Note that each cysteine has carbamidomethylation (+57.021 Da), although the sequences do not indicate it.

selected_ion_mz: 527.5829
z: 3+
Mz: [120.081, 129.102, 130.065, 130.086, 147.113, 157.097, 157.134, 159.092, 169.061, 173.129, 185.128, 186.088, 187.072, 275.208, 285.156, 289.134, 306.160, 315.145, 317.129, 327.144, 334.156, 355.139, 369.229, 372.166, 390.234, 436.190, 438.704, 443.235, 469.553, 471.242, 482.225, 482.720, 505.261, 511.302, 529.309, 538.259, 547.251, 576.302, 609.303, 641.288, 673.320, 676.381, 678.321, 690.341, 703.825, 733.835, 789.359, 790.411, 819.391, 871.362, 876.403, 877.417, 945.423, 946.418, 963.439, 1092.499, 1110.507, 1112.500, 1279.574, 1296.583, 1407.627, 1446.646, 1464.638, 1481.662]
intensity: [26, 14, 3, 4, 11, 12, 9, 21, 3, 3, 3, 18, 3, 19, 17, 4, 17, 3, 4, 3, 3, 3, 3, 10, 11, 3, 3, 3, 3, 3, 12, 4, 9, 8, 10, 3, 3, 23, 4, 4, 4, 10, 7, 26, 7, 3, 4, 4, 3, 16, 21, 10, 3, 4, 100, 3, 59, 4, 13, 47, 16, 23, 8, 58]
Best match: VGQWFSGENADDKK - 99%
Modified residues: none
Chemical formula: C69H101N19O24
Calculated monoisotopic mass: 1579.7267 Da
Matched intensity: 80%
Bond coverage: 13 of 13
Neutral mass: 1579.727 Da
Marked peaks: 147.113 y1 | 275.208 y2 | 390.234 y3 | 505.261 y4 | 576.302 y5 | 690.341 y6 | 819.391 y7 | 876.403 y8 | 438.704 y8++ | 963.439 y9 | 482.225 y9++ | 1110.507 y10 | 1296.583 y11 | 1481.662 y13 | 157.097 b2 | 285.156 b3 | 471.242 b4 | 130.086 y1-NH3 | 673.320 y6-NH3 | 945.423 y9-H2O | 946.418 y9-NH3 | 1092.499 y10-H2O | 547.251 y10-NH3++ | 1279.574 y11-NH3 | 1407.627 y12-NH3 | 703.825 y12-H2O++ | 1464.638 y13-NH3 | 129.102 a2 | 169.061 int. GE-H2O | 186.088 int. GQ | 187.072 int. GE | 306.160 int. WF-CO | 315.145 int. QW | 334.156 int. WF | 372.166 int. GQW | 120.081 immonium F | 159.092 immonium W

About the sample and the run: Species listed for the study: Spodoptera frugiperda and Trichoplusia ni. Sample conditions: strain: High Five; material: cells; extract: tryptic peptides, high pH reversed-phase prefractionated; method: MaxQuant Andromeda peak list, HCD FTMS. The protease used was trypsin. Where isotope peaks gave a fragment's charge, it was converted to its singly charged m/z.